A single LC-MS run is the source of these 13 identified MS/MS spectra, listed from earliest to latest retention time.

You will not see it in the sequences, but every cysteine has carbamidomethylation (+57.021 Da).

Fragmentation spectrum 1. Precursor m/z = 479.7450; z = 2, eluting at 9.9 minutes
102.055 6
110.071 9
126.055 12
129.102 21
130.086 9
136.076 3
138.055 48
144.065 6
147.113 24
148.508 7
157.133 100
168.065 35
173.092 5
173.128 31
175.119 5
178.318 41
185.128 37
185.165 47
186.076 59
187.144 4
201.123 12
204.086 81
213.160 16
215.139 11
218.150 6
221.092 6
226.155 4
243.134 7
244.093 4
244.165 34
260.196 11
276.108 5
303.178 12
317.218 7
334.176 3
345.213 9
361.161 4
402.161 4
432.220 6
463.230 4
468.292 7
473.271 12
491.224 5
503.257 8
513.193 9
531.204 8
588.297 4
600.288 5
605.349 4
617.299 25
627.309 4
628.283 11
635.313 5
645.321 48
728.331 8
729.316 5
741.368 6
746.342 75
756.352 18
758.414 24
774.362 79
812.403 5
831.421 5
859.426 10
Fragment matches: 147.113: y1; 244.165: y2; 345.213: y3; 473.271: y4; 588.297: y5; 645.321: y6; 774.362: y7; 185.128: b2; 129.102: y1-18; 130.086: y1-17; 226.155: y2-18; 627.309: y6-18; 756.352: y7-18; 157.133: a2; 402.161: internal GDQT; 102.055: Imm-E
Match: ALEGDQTPK
Probability correct: 99%
Likely co-fragmented peptide: VIENAEGAR [z=2] - 175.119: y1; 213.160: b2; 303.178: y3; 432.220: y4; 503.257: y5; 617.299: y6; 746.342: y7; 859.426: y8

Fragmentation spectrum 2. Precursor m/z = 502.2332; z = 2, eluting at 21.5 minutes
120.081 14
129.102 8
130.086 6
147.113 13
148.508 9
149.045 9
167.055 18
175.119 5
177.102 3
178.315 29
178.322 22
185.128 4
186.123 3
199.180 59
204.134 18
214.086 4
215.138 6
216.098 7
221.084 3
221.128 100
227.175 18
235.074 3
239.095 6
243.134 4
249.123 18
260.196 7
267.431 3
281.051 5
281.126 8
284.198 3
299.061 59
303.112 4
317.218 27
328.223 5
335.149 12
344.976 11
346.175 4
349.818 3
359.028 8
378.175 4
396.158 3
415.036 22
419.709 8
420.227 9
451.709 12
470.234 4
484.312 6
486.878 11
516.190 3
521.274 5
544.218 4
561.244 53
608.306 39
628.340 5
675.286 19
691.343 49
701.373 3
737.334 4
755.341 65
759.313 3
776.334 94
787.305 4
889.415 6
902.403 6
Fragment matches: 147.113: y1; 260.196: y2; 420.227: y3; 521.274: y4; 608.306: y5; 755.341: y6; 378.175: y6^2; 902.403: y7; 451.709: y7^2; 249.123: b2; 396.158: b3; 129.102: y1-18; 130.086: y1-17; 691.343: y6-64; 737.334: y6-18; 346.175: y6-64^2; 419.709: y7-64^2; 221.128: a2; 470.234: p-64^2; 120.081: Imm-F
Match: TFM[Oxidation]STCLK
Probability correct: 99%
Likely co-fragmented peptide: LITNPECR [z=2] - 175.119: y1; 227.175: b2; 328.223: b3; 335.149: y2; 561.244: y4; 675.286: y5; 776.334: y6; 889.415: y7

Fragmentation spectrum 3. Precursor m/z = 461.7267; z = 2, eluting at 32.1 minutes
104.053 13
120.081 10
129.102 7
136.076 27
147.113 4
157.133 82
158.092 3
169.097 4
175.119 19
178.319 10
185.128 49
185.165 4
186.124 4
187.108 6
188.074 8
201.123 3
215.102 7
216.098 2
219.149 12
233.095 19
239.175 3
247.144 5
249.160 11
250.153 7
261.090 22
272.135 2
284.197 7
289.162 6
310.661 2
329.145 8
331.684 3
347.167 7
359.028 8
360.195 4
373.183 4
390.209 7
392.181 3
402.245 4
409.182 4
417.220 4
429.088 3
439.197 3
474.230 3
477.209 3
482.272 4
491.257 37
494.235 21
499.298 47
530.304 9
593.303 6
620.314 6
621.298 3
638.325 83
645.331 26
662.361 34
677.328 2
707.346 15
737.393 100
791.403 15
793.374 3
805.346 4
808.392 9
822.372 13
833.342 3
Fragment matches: 175.119: y1; 289.162: y2; 402.245: y3; 499.298: y4; 250.153: y4^2; 662.361: y5; 331.684: y5^2; 791.403: y6; 261.090: b2; 158.092: y1-17; 272.135: y2-17; 482.272: y4-17; 645.331: y5-17; 233.095: a2; 104.053: Imm-M; 136.076: Imm-Y
Match: MEYPINR
Probability correct: 99%
Likely co-fragmented peptide: VDNVFGDR [z=2] - 215.102: b2; 329.145: b3; 347.167: y3; 494.235: y4; 593.303: y5; 707.346: y6; 822.372: y7

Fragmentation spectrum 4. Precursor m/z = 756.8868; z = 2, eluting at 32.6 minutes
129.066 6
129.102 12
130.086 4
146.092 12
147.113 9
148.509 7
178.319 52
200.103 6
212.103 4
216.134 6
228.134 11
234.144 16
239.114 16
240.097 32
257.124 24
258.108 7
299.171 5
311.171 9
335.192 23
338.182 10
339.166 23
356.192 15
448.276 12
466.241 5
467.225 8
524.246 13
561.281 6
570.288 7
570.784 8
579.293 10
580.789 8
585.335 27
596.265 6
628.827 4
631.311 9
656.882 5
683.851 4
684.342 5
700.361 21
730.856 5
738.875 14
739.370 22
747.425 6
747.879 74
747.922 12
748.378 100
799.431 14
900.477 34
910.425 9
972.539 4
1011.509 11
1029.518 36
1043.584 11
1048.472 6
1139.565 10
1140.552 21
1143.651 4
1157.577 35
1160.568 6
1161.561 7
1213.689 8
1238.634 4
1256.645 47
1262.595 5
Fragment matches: 147.113: y1; 234.144: y2; 335.192: y3; 448.276: y4; 585.335: y5; 700.361: y6; 799.431: y7; 900.477: y8; 1029.518: y9; 1157.577: y10; 579.293: y10^2; 1256.645: y11; 628.827: y11^2; 257.124: b2; 356.192: b3; 129.102: y1-18; 130.086: y1-17; 216.134: y2-18; 1011.509: y9-18; 1139.565: y10-18; 1140.552: y10-17; 570.288: y10-18^2; 570.784: y10-17^2; 1238.634: y11-18; 683.851: y12-18^2; 684.342: y12-17^2; 239.114: b2-18; 240.097: b2-17; 338.182: b3-18; 339.166: b3-17; 466.241: b4-18; 467.225: b4-17; 596.265: b5-17; 910.425: b8-18; 1048.472: b9-17; 524.246: b9-18^2; 1160.568: b10-18; 1161.561: b10-17; 580.789: b10-18^2; 1262.595: b11-17; 631.311: b11-18^2; 747.879: p-18^2; 748.378: p-17^2; 228.134: internal QV; 258.108: internal QE
Match: QQVQETVDHLTSK
Probability correct: 99%

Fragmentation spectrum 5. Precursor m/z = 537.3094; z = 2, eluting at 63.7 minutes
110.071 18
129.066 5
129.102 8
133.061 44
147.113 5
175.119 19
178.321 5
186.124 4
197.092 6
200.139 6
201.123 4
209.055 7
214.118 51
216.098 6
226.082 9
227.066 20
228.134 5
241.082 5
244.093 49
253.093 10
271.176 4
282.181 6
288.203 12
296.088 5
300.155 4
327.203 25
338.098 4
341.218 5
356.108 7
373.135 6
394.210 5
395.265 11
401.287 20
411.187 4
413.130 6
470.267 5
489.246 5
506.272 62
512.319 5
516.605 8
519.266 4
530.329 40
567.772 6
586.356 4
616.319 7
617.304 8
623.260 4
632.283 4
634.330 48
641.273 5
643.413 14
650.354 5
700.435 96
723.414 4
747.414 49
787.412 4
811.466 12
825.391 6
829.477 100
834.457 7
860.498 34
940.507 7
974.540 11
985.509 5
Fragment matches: 175.119: y1; 506.272: y4; 634.330: y5; 747.414: y6; 860.498: y7; 974.540: y8; 214.118: b2; 327.203: b3; 489.246: y4-17; 617.304: y5-17; 197.092: b2-17; 186.124: a2; 341.218: internal NLL
Match: VNLLQPYAR
Probability correct: 99%
Likely co-fragmented peptide: DQEGLEIIR [z=2] - 244.093: b2; 288.203: y2; 373.135: b3; 401.287: y3; 530.329: y4; 643.413: y5; 700.435: y6; 829.477: y7

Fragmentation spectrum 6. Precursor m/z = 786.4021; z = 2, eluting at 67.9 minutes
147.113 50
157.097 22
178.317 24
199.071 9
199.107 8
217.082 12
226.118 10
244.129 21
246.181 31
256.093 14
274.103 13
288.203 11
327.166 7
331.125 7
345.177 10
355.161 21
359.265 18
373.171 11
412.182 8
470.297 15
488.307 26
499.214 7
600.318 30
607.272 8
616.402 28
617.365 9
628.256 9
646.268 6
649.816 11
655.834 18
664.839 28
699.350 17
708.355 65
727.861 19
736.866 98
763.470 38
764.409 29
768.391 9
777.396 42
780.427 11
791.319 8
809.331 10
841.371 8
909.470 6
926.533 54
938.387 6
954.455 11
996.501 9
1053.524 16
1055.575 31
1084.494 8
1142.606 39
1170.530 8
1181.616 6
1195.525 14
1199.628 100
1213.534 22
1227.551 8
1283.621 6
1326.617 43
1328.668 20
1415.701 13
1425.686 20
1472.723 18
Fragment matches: 147.113: y1; 246.181: y2; 359.265: y3; 488.307: y4; 616.402: y5; 763.470: y6; 926.533: y7; 1055.575: y8; 1142.606: y9; 1199.628: y10; 600.318: y10^2; 1328.668: y11; 664.839: y11^2; 1415.701: y12; 708.355: y12^2; 1472.723: y13; 736.866: y13^2; 157.097: b2; 244.129: b3; 373.171: b4; 646.268: b7; 809.331: b8; 1084.494: b10; 1213.534: b11; 607.272: b11^2; 1326.617: b12; 1425.686: b13; 470.297: y4-18; 1181.616: y10-18; 655.834: y11-18^2; 699.350: y12-18^2; 727.861: y13-18^2; 226.118: b3-18; 355.161: b4-18; 412.182: b5-18; 499.214: b6-18; 628.256: b7-18; 791.319: b8-18; 938.387: b9-18; 1195.525: b11-18; 345.177: a4; 777.396: p-18^2; 199.071: internal SE-18; 217.082: internal SE; 256.093: internal GSE-18; 274.103: internal GSE; 331.125: internal GSEG
Match: VGSEGSEYFKELVK
Probability correct: 99%

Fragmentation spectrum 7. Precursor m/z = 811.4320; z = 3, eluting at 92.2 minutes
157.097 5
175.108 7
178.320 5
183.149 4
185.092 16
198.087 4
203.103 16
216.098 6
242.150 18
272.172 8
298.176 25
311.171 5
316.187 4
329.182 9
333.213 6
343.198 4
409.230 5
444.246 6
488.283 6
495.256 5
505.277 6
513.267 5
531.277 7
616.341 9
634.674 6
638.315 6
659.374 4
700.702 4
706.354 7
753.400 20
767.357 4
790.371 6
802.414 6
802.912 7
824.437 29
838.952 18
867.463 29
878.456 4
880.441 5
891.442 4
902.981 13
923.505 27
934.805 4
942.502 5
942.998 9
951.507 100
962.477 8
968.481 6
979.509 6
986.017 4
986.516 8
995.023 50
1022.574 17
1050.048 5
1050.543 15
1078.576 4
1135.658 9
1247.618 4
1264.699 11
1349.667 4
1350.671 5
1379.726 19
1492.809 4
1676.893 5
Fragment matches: 488.283: y4; 616.341: y5; 753.400: y6; 824.437: y7; 923.505: y8; 1022.574: y9; 1135.658: y10; 1264.699: y11; 1379.726: y12; 1492.809: y13; 1676.893: y15; 838.952: y15^2; 867.463: y16^2; 902.981: y17^2; 951.507: y18^2; 995.023: y19^2; 203.103: b2; 316.187: b3; 444.246: b4; 531.277: b5; 942.502: y18-18^2; 942.998: y18-17^2; 986.017: y19-18^2; 986.516: y19-17^2; 1050.048: y20-18^2; 1050.543: y20-17^2; 185.092: b2-18; 298.176: b3-18; 513.267: b5-18; 175.108: a2; 198.087: internal QS-18; 216.098: internal QS; 242.150: internal LQ; 311.171: internal LQS-18; 329.182: internal LQS; 343.198: internal TLQ
Match: TTLQSPAGPSIDELVVAHQNNLK
Probability correct: 99%

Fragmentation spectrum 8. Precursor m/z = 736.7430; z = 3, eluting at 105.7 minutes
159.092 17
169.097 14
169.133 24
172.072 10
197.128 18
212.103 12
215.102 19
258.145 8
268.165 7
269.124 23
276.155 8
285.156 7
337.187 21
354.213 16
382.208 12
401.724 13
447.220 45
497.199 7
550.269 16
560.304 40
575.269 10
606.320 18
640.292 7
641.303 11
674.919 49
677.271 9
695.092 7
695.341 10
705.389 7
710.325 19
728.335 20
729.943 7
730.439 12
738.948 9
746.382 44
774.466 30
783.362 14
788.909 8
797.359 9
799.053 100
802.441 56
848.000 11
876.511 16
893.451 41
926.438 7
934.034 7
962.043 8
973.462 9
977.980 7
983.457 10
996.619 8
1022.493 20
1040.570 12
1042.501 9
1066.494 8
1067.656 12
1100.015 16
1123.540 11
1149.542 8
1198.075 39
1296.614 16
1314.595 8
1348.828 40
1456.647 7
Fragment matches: 276.155: y2; 996.619: y9; 1067.656: y10; 1348.828: y13; 674.919: y13^2; 738.948: y14^2; 774.466: y15^2; 848.000: y16^2; 876.511: y17^2; 962.043: y19^2; 215.102: b2; 729.943: y14-18^2; 730.439: y14-17^2; 497.199: b6-17; 258.145: a3
Match: VDAGNGFAQPALAAARPLLVEK
Probability correct: 90%
Likely co-fragmented peptide: GLPNGLPVDEWGIRVEDCHPVGSSVTR [z=4] - 268.165: b3; 382.208: b4; 606.320: y6; 705.389: y7; 802.441: y8

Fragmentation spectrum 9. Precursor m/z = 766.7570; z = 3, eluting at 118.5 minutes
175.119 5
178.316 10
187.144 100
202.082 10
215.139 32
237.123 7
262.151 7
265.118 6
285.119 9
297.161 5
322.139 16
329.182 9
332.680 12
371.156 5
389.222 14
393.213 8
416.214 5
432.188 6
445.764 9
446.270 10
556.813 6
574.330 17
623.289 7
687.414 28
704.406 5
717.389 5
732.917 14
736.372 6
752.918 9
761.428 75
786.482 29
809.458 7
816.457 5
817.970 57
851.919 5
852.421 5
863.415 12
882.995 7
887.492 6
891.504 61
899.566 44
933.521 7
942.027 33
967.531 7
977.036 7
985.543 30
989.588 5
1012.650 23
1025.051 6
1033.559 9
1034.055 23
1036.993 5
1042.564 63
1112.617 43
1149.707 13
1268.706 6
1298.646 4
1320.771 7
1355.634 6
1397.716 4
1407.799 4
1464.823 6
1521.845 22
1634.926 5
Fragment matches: 175.119: y1; 262.151: y2; 446.270: y4; 574.330: y5; 687.414: y6; 786.482: y7; 899.566: y8; 1012.650: y9; 1149.707: y10; 1320.771: y12; 1407.799: y13; 704.406: y13^2; 1464.823: y14; 732.917: y14^2; 1521.845: y15; 761.428: y15^2; 1634.926: y16; 817.970: y16^2; 891.504: y17^2; 942.027: y18^2; 985.543: y19^2; 1042.564: y20^2; 215.139: b2; 329.182: b3; 416.214: b4; 752.918: y15-17^2; 809.458: y16-17^2; 882.995: y17-17^2; 933.521: y18-17^2; 977.036: y19-17^2; 1033.559: y20-18^2; 1034.055: y20-17^2; 187.144: a2; 202.082: internal NS
Match: TLNSTFLGGSGNHLLVIQAISR
Probability correct: 99%

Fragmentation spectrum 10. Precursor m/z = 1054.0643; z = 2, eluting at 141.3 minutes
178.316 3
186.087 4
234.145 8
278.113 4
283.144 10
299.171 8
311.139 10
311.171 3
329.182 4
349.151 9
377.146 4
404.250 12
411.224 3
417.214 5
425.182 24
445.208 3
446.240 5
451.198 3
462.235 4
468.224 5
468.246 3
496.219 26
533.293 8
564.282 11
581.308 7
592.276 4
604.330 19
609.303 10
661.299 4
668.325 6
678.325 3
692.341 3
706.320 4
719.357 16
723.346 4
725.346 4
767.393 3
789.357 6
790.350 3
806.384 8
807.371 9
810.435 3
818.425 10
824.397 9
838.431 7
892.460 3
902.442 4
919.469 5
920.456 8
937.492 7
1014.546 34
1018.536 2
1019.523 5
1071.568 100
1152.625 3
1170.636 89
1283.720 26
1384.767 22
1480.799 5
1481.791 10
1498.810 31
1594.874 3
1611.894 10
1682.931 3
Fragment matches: 234.145: y2; 404.250: y4; 533.293: y5; 604.330: y6; 719.357: y7; 818.425: y8; 1014.546: y10; 1071.568: y11; 1170.636: y12; 1283.720: y13; 1384.767: y14; 1498.810: y15; 1611.894: y16; 1682.931: y17; 311.139: b2; 425.182: b3; 496.219: b4; 609.303: b5; 723.346: b6; 824.397: b7; 1152.625: y12-18; 1480.799: y15-18; 1481.791: y15-17; 1594.874: y16-17; 592.276: b5-17; 706.320: b6-17; 806.384: b7-18; 807.371: b7-17; 919.469: b8-18; 920.456: b8-17; 1018.536: b9-18; 1019.523: b9-17; 283.144: a2; 468.224: a4; 581.308: a5; 186.087: internal NA; 278.113: internal YN; 299.171: internal NAL; 311.171: internal LNT-18; 329.182: internal LNT; 349.151: internal YNA; 411.224: internal PVVD; 462.235: internal YNAL
Match: FYNALNTIVGPVVDAEGISK
Probability correct: 90%

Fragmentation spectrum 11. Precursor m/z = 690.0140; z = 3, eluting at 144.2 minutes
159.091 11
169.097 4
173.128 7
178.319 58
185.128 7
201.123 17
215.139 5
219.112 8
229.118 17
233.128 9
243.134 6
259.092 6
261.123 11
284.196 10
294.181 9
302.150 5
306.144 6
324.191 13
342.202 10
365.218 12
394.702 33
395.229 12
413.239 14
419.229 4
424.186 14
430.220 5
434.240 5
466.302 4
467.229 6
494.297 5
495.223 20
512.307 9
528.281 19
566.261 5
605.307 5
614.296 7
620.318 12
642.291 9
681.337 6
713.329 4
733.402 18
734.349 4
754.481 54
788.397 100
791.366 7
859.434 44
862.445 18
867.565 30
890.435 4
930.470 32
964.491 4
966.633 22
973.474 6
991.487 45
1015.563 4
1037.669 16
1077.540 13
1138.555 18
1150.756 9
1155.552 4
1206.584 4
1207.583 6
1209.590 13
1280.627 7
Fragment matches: 294.181: y2; 365.218: y3; 528.281: y4; 788.397: y6; 394.702: y6^2; 859.434: y7; 430.220: y7^2; 930.470: y8; 1077.540: y9; 1206.584: y10; 434.240: b4; 620.318: b5; 733.402: b6; 862.445: b7; 991.487: b8; 1138.555: b9; 1209.590: b10; 1280.627: b11; 302.150: b5-17^2; 973.474: b8-18; 169.097: internal AP; 215.139: internal LE-28; 219.112: internal FA; 233.128: internal PY-28; 243.134: internal LE; 259.092: internal EE; 261.123: internal PY; 306.144: internal TGF; 424.186: internal PYY; 495.223: internal APYY; 642.291: internal PYYAF; 159.091: Imm-W; 1207.583: y10 13C
Match: KTGFWLEEFAAPYYAFK
Probability correct: 99%
Likely co-fragmented peptide: EVLAVLPLLNAVK [z=2] - 229.118: b2; 342.202: b3; 413.239: b4; 512.307: b5; 754.481: y7; 867.565: y8; 966.633: y9; 1037.669: y10; 1150.756: y11

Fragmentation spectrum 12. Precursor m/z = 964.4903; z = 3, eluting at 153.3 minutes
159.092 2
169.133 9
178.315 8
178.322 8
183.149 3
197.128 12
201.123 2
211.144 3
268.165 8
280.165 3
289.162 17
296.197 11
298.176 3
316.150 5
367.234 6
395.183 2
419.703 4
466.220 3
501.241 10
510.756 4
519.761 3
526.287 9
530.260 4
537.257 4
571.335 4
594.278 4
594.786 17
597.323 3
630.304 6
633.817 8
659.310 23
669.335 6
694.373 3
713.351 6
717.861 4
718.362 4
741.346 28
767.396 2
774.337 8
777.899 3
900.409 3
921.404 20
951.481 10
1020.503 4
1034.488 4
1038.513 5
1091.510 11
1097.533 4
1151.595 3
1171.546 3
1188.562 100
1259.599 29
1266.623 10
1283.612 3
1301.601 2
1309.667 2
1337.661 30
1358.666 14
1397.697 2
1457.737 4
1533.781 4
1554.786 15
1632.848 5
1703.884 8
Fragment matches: 289.162: y2; 501.241: y4; 659.310: y6; 1259.599: y12; 630.304: y12^2; 1358.666: y13; 1457.737: y14; 1554.786: y15; 777.899: y15^2; 395.183: b3; 466.220: b4; 537.257: b5; 594.278: b6; 741.346: b7; 419.703: b8^2; 951.481: b9; 1038.513: b10; 519.761: b10^2; 1151.595: b11; 1266.623: b12; 633.817: b12^2; 1337.661: b13; 669.335: b13^2; 717.861: b14^2; 1533.781: b15; 767.396: b15^2; 1632.848: b16; 1020.503: b10-18; 510.756: b10-18^2; 713.351: a7; 1309.667: a13; 169.133: internal PV-28; 183.149: internal PL-28; 197.128: internal PV; 201.123: internal LS; 211.144: internal PL; 268.165: internal APV; 280.165: internal PLS-18; 296.197: internal PVV; 298.176: internal PLS; 316.150: internal SLD; 367.234: internal APVV; 526.287: internal PLSLD; 597.323: internal PLSLDA; 159.092: Imm-W; 718.362: b14^2 13C
Match: AWHAAGFPLSLDAPVVEPGAFVGTPDNR
Probability correct: 98%

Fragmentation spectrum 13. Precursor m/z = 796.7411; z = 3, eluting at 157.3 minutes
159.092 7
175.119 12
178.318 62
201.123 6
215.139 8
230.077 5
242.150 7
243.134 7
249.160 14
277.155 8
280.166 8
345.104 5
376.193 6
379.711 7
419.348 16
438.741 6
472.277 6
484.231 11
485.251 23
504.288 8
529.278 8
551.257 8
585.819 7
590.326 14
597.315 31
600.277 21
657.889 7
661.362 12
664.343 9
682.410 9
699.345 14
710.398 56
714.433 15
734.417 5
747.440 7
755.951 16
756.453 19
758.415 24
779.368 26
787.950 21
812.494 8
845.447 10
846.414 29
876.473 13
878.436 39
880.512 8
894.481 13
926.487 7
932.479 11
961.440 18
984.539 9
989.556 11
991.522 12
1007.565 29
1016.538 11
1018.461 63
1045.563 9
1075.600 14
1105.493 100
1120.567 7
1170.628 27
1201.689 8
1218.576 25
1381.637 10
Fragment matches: 175.119: y1; 485.251: y3; 600.277: y4; 699.345: y5; 846.414: y6; 961.440: y7; 1018.461: y8; 1105.493: y9; 1218.576: y10; 1381.637: y11; 484.231: b4; 597.315: b5; 710.398: b6; 894.481: b8; 1007.565: b9; 504.288: b9^2; 1170.628: b10; 585.819: b10^2; 876.473: b8-18; 438.741: b8-18^2; 989.556: b9-18; 201.123: internal SL; 242.150: internal QI; 249.160: internal LY-28; 277.155: internal LY
Match: FAHQIIPSLYLSGDFVDYFR
Probability correct: 99%

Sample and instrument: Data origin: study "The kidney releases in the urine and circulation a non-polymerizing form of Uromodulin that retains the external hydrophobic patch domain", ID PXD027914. Recorded for this sample: organism: Homo sapiens; method: Orbitrap Fusion Lumos, trypsin digest, EThcD. The protease here was trypsin. Fragmentation was done with HCD.